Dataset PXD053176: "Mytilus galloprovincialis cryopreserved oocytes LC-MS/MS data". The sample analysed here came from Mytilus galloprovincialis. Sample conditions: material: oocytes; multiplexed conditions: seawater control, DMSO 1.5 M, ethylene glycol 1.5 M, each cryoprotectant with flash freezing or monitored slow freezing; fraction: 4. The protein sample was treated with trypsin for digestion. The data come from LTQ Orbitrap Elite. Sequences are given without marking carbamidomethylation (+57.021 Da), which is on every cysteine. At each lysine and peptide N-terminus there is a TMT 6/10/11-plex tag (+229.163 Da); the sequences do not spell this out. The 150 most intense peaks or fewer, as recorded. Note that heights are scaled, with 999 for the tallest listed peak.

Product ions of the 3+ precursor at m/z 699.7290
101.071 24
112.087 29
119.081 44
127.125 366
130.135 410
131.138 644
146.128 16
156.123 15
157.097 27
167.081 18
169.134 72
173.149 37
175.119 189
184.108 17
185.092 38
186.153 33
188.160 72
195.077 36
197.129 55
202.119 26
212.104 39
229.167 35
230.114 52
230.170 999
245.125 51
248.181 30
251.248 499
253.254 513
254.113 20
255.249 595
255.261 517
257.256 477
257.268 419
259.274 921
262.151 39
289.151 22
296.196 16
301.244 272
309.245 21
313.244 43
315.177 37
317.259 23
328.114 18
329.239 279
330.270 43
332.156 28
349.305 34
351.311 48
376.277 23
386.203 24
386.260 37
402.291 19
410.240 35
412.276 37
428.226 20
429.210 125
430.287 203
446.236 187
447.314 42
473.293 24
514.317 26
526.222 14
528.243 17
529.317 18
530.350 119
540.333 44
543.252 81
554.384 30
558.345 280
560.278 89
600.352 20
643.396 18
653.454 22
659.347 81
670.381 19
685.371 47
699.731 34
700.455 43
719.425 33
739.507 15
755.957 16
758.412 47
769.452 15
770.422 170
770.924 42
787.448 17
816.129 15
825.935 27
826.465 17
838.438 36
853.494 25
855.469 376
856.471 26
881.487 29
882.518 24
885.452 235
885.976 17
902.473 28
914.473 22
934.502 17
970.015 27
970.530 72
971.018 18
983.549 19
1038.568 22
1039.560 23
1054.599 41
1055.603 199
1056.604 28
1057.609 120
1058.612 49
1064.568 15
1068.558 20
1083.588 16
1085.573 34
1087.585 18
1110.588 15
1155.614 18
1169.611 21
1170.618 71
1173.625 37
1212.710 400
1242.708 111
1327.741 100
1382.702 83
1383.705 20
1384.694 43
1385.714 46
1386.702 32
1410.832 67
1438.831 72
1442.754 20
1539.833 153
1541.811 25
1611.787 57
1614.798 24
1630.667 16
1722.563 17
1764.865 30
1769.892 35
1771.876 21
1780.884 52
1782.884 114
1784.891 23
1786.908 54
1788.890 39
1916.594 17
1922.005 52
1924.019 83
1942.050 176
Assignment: VTQPDDKPVVNPSSR
Conf.: secure, 99%
Modifications: only the fixed ones; Calculated monoisotopic mass: 2096.1632 Da; Mass error: +1.0 ppm; Explained intensity: 44%; Neutral mass: 2096.165 Da; Residues whose order the peaks leave open: P4-D5, P12-S13
Labelled peaks: whole tag 230.170; tag reporter 131.138; tag reporter 130.135; y8 855.469; tag reporter 127.125; b3 558.345; b1 329.239; a1 301.244; b6 885.452; b2 430.287; y1 175.119; y4 446.236; b5 770.422; y12 1539.833; y4-NH3 429.210; a3 530.350; b7 1242.708; y5 560.278; y5-NH3 543.252; y6 659.347; b9 1438.831; a9 1410.832; y2-NH3 245.125; internal-PDDK 685.371; y7 758.412; b3-H2O 540.333; y2 262.151; b2-H2O 412.276; y8-NH3 838.438; internal-PVVN 410.240; prec^3 699.731; internal-KPV 554.384; R-NH3 immonium 112.087; y3-NH3 332.156; y13-NH3^2 825.935; y8 iso1 856.471; Q immonium 101.071; internal-KPVV 653.454; y4-H2O 428.226; a2 402.291; b8^2 670.381; internal-PDD 328.114; internal-PVV 296.196; b10^2 769.452